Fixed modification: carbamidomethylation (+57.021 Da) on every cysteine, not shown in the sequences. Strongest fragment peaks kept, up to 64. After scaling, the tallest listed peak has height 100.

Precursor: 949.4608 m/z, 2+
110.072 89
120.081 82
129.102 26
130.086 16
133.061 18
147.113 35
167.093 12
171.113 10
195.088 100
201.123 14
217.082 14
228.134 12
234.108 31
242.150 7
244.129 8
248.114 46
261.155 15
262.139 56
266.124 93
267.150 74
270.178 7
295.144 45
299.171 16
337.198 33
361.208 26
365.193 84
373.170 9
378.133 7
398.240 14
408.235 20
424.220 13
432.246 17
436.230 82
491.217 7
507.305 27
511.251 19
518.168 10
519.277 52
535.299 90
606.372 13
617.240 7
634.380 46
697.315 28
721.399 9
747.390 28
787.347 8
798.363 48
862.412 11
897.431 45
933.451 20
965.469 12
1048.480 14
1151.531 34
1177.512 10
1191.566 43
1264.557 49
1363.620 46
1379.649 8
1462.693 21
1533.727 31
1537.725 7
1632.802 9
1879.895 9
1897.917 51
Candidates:
  HGAVAVVSEDADLDSAVDK [high]
Mods: none
Explained intensity: 69%
Bonds covered: 16 of 18
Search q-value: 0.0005
Precursor neutral mass: 1896.907 Da
Assigned peaks: [(195.088, "b2"), (266.124, "b3"), (535.299, "b6"), (110.072, "imm H"), (365.193, "b4"), (436.230, "b5"), (262.139, "y2"), (519.277, "y5"), (1897.917, "p"), (1264.557, "y12"), (1363.620, "y13"), (248.114, "b3-H2O"), (147.113, "y1"), (1151.531, "b12"), (337.198, "a4"), (1533.727, "y15"), (747.390, "y7"), (507.305, "a6"), (361.208, "y3"), (129.102, "y1-H2O"), (1462.693, "y14"), (933.451, "y9"), (408.235, "a5"), (432.246, "y4"), (130.086, "y1-NH3"), (299.171, "internal GAVA"), (1048.480, "y10"), (217.082, "internal SE"), (965.469, "b10"), (167.093, "a2"), (228.134, "internal GAV"), (862.412, "y8"), (171.113, "internal AV"), (1177.512, "y11"), (1632.802, "y16"), (721.399, "b8"), (373.170, "internal DSAV"), (1379.649, "b14"), (244.129, "y2-H2O"), (1537.725, "b16"), (242.150, "internal AVA")]

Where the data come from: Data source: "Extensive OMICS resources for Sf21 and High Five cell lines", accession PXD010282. Organisms in this study: Spodoptera frugiperda and Trichoplusia ni. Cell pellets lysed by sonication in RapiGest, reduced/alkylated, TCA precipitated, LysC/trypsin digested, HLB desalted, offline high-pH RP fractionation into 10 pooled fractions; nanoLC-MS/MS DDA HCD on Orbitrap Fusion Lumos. Conditions of this sample: strain: Sf21; material: cells; extract: tryptic peptides, high pH reversed-phase prefractionated; method: MaxQuant Andromeda peak list, HCD FTMS. Cleavage enzyme: trypsin. The peak lists were processed by MaxQuant, which moves fragments of known charge to their 1+ m/z.